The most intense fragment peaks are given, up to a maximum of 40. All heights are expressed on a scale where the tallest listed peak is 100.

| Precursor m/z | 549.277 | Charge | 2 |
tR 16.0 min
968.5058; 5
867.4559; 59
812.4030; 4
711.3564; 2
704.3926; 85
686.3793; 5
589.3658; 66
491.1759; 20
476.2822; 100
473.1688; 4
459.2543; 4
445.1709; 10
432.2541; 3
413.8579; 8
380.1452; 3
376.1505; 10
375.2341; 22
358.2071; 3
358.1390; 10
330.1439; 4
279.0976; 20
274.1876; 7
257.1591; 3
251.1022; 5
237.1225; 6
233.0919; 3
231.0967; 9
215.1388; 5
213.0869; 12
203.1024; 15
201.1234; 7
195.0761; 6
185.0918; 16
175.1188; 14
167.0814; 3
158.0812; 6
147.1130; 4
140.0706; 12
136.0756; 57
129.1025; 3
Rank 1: ETYDITTVR
How sure: very high
Modifications: none
Calculated monoisotopic mass: 1096.5401 Da
Share of listed intensity explained: 84%
Bonds covered: 8 of 8
Protein match: Asparagine synthetase [glutamine-hydrolyzing] (ASNS, P08243)
Fragment annotation:
476.2822 → y4
704.3926 → y6
589.3658 → y5
867.4559 → y7
136.0756 → imm Y
375.2341 → y3
491.1759 → b4-H2O
279.0976 → internal YD
203.1024 → a2
175.1188 → y1
213.0869 → b2-H2O
376.1505 → b3-H2O
231.0967 → b2
201.1234 → internal TV
274.1876 → y2
686.3793 → y6-H2O
968.5058 → y8
251.1022 → internal YD-CO
215.1388 → internal IT
459.2543 → y4-NH3
257.1591 → y2-NH3
380.1452 → internal TYD
358.2071 → y3-NH3

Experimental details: Taxonomy: Homo sapiens. Sample conditions: run type: fraction series; strain: HEK293; material: cells; fraction: 05. The data were collected using HCD fragmentation.